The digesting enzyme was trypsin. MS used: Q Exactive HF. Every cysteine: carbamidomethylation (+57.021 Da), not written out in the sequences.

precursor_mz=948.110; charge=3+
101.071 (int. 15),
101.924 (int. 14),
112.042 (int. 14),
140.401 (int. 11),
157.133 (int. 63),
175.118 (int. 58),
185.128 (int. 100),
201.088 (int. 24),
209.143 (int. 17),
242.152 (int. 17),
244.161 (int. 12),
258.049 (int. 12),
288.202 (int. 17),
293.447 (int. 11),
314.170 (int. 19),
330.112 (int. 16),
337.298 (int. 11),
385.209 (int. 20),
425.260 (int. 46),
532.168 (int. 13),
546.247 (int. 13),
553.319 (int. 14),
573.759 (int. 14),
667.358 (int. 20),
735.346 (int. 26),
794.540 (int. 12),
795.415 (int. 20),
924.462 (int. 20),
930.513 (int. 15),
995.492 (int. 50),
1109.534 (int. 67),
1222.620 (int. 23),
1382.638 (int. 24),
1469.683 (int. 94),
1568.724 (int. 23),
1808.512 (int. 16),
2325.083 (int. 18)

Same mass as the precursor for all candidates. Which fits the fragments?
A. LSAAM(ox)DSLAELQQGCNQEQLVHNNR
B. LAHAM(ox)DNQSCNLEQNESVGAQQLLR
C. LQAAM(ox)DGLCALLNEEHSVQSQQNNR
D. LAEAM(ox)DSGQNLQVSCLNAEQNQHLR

It is D, LAEAM(ox)DSGQNLQVSCLNAEQNQHLR. b and y ion matches: 1 for A, 3 for B, 2 for C and 16 for D.

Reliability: 0.99
Fragment assignments:
mz,ion
101.071,immonium Q
157.133,a2
175.118,y1
185.128,b2
201.088,int AE
288.202,y2
314.170,b3
385.209,b4
425.260,y3
553.319,y4
667.358,y5
735.346,y12 2+
795.415,y6
924.462,y7
995.492,y8
1109.534,y9
1222.620,y10
1382.638,y11
1469.683,y12